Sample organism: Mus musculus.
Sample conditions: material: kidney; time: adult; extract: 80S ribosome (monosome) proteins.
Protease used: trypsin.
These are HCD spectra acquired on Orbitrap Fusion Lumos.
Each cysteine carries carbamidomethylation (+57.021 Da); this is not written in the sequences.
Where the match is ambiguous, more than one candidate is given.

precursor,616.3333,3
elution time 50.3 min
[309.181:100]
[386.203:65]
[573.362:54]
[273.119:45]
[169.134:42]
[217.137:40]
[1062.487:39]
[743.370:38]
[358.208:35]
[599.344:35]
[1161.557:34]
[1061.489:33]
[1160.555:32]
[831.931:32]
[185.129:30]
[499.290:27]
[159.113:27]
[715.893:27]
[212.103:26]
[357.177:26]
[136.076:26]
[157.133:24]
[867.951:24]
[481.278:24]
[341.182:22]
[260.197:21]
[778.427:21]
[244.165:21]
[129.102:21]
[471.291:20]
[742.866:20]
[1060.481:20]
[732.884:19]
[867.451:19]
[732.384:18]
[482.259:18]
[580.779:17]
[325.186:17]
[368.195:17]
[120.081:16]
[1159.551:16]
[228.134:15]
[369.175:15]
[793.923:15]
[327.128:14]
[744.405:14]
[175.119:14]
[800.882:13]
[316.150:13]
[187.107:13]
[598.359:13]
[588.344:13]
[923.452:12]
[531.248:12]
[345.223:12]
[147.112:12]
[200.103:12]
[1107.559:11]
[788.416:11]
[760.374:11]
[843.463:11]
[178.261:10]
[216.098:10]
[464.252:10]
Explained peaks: 147.112 -> y1 +K | 244.165 -> y2 +P | 1107.559 -> y9 | 732.384 -> y12 2+ +LDK | 831.931 -> y14 2+ +AQ | 867.451 -> y15 2+ +A | 185.129 -> b2 +LA | 129.102 -> y1-H2O | 157.133 -> a2 | 120.081 -> immonium F | 732.884 -> y12 2+ isotope | 867.951 -> y15 2+ isotope
Assignment: LAAQLDKALEEFHHPK - 90%
Modified residues: none
Calculated monoisotopic mass: 1845.9737 Da
Error: +2.3 ppm
Species: Mus musculus
Neutral mass: 1845.978 Da
Likely co-fragmented peptide: IMDPNIVGNEHYDVAR, charge 3, m/z 614.96; its peaks: 175.119 -> y1 | 345.223 -> y3 | 760.374 -> y6 | 1060.481 -> y9 | 1159.551 -> y10